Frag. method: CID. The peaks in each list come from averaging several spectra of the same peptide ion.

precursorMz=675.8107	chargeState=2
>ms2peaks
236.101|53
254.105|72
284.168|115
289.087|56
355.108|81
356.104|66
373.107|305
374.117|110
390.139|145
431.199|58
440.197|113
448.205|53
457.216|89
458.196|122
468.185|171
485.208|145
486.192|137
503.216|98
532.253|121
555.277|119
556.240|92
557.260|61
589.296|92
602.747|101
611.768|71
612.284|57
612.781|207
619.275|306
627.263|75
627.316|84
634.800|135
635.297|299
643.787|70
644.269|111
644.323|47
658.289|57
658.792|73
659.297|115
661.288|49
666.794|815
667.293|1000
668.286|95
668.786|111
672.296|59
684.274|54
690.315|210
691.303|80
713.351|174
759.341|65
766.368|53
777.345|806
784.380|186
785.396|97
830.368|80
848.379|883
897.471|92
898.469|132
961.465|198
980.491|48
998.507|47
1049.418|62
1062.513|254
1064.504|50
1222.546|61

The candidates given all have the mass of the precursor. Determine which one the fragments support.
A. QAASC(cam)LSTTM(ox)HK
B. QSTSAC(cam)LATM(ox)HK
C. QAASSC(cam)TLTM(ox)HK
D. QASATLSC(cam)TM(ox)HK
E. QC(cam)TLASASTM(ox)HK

E, which is QC(cam)TLASASTM(ox)HK. How many b and y ions does each candidate match? 6 for A, 6 for B, 6 for C, 7 for D and 16 for E.

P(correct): 99%
Fragment assignments:
284.17 → y2
289.09 → b2
373.11 → b3-17
374.12 → b3-17 13C
390.14 → b3
431.20 → y3
485.21 → b4-18
486.19 → b4-17
503.22 → b4
532.25 → y4
555.28 → y5-64
556.24 → b5-18
602.75 → b11(2+)
611.77 → y11(2+)
619.28 → y5
644.27 → b6-17
661.29 → b6
666.79 → parent-18(2+)
667.29 → parent-17(2+)
672.30 → y6-18
690.32 → y6
713.35 → y7-64
759.34 → y7-18
777.35 → y7
784.38 → y8-64
785.40 → y8-64 13C
830.37 → y8-18
848.38 → y8
897.47 → y9-64
961.47 → y9
998.51 → y10-64
1049.42 → b10-18
1062.51 → y10
1222.55 → y11